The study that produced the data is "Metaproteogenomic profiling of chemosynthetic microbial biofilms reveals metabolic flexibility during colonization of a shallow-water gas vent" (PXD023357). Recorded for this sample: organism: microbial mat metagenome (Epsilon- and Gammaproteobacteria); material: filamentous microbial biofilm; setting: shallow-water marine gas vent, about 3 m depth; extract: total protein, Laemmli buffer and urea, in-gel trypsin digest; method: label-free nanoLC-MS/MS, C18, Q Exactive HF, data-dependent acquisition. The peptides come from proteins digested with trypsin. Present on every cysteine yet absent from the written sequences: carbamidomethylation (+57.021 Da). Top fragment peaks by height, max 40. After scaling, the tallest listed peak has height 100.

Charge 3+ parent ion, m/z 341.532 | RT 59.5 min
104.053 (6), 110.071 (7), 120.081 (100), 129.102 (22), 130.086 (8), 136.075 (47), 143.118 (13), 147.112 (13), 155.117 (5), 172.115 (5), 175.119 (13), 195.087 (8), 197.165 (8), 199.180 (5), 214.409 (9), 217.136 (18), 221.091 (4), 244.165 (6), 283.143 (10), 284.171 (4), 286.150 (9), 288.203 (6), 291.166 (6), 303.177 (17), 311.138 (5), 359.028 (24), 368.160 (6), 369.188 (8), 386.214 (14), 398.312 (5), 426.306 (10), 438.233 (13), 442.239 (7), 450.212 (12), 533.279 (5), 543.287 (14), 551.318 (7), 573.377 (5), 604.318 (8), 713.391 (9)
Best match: KILAFM(+15.99)QR (99%)
Modified residues: oxidation on M6 | Cleavages seen: 4 of 7 | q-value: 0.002 | Neutral mass: 1021.574 Da
Annotation: 175.12 -> y1+; 303.18 -> y2+; 450.21 -> y3+; 426.31 -> b4+; 573.38 -> b5+; 286.15 -> y2-NH3+; 386.21 -> y3-CH4SO+; 533.28 -> y4-CH4SO+; 604.32 -> y5-CH4SO+; 398.31 -> a4+; 104.05 -> imm. M; 120.08 -> imm. F